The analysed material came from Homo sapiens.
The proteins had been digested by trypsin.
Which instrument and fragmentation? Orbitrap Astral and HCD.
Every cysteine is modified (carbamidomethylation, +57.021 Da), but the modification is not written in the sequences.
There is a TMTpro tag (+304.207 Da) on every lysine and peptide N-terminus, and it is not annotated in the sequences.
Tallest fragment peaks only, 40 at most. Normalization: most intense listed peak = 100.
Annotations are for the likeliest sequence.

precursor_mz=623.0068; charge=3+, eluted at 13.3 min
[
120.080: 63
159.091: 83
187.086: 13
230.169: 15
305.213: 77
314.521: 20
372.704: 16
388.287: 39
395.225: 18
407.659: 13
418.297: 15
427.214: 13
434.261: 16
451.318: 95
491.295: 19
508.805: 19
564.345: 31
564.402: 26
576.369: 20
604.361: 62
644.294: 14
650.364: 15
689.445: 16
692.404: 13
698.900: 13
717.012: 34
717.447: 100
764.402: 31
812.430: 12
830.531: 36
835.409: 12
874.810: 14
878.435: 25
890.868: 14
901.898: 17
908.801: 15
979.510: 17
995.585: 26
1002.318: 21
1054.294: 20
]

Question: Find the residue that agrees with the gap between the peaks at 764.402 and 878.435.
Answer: The interval measures 114.033 and matches asparagine (N), residue mass 114.043.

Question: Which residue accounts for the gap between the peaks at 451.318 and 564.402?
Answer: Subtraction gives 113.084, which matches the residue mass of leucine or isoleucine (L/I) (113.084).

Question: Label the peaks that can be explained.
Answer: imm(F) (120.080) | imm(W) (159.091) | cleaved tag (305.213) | y1 (451.318) | b1 (491.295) | a2 (564.345) | y2 (564.402) | b4 (764.402) | b5 (878.435)

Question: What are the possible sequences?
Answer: WTGDNMFFIK (0.99)

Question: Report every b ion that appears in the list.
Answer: b1, b4 and b5.